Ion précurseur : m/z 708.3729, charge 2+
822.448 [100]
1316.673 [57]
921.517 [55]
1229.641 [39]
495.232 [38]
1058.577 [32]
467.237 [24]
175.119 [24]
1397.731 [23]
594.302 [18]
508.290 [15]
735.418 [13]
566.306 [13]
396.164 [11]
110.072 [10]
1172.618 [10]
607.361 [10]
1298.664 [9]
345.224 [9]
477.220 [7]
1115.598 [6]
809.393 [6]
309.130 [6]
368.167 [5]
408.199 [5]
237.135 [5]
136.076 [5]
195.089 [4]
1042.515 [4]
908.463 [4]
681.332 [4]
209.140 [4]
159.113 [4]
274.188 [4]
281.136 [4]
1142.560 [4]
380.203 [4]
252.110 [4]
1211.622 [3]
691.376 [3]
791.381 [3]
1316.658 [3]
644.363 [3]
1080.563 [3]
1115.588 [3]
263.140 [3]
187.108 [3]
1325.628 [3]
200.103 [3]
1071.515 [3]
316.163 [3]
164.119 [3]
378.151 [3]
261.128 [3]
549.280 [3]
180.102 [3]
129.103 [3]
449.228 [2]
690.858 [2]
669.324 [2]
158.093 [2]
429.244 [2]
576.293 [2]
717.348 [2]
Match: VSGGGHVSQVYAVR (99%)
Mods: none
Molecular formula: C61H98N20O19
Precursor mass error: -0.3 ppm
Share of listed intensity explained: 84%
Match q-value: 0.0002
Fragment annotation: {"110.07": "H immonium", "136.08": "Y immonium", "158.09": "y1-NH3", "159.11": "a2", "175.12": "y1", "187.11": "b2", "195.09": "GH internal", "209.14": "HV-CO internal", "237.14": "HV internal", "252.11": "GGH internal", "263.14": "VY internal", "274.19": "y2", "309.13": "GGGH internal", "345.22": "y3", "467.24": "a6", "477.22": "b6-H2O", "495.23": "b6", "508.29": "y4", "566.31": "a7", "576.29": "b7-H2O", "594.30": "b7", "607.36": "y5", "681.33": "b8", "735.42": "y6", "791.38": "b9-H2O", "809.39": "b9", "822.45": "y7", "908.46": "b10", "921.52": "y8", "1058.58": "y9", "1071.52": "b11", "1115.60": "y10", "1142.56": "b12", "1172.62": "y11", "1211.62": "y12-H2O", "1229.64": "y12", "1298.66": "y13-H2O", "1316.67": "y13"}

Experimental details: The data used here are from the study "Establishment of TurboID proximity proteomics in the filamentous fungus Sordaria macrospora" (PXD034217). Species of origin: Sordaria macrospora. The study establishes TurboID-based proximity labeling (BioID) in the filamentous fungus Sordaria macrospora, using the STRIPAK complex interactor SCI1 as bait. Four biological replicates of a deletion strain complemented with SCI1-TurboID and four of a control strain expressing free TurboID were biotin-boosted, and biotinylated proteins were affinity-enriched and quantified label-free. The sample: material: mycelium; medium: Sordaria Westergaard's medium with 50 nM biotin and 40 mg/L arginine; time: 4 days growth; treatment: biotin boost 10 µM, 30 min; extract: biotin affinity purification (Strep-Tactin). Cleavage enzyme: trypsin. MS/MS acquired on Q Exactive HF. The software merged each recognised isotope cluster into one peak at charge 1.